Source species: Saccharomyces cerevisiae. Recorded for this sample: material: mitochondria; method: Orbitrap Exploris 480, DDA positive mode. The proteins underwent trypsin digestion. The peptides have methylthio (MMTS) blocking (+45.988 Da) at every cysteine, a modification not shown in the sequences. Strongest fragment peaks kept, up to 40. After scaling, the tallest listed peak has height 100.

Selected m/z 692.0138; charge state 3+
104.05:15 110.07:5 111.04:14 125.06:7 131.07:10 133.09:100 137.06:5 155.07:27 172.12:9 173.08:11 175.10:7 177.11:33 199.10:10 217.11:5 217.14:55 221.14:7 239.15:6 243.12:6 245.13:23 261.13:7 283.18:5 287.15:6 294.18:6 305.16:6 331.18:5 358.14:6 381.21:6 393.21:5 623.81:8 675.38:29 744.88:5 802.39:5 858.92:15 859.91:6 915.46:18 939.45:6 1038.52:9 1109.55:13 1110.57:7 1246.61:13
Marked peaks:
  294.18 y2
  381.21 y3
  939.45 y8
  1038.52 y9
  1109.55 y10
  1246.61 y11
  623.81 y11(2+)
  858.92 y16(2+)
  915.46 y17(2+)
  245.13 b2
  217.14 a2
  358.14 internal-NDGA
  104.05 M immonium
  110.07 H immonium
Interpretation: MLINDGAIHAVDSNELSFK (good)
Formula: C90H144N24O30S; Monoisotopic mass: 2073.0201 Da; Mass error: -0.3 ppm; Matched intensity: 36%; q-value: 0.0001; Protein match: Elongation factor G, mitochondrial (MEF1, P25039); Neutral mass: 2073.020 Da; Residues the ladder does not order: M1-L2, N4-I8, D12-L16, F18-K19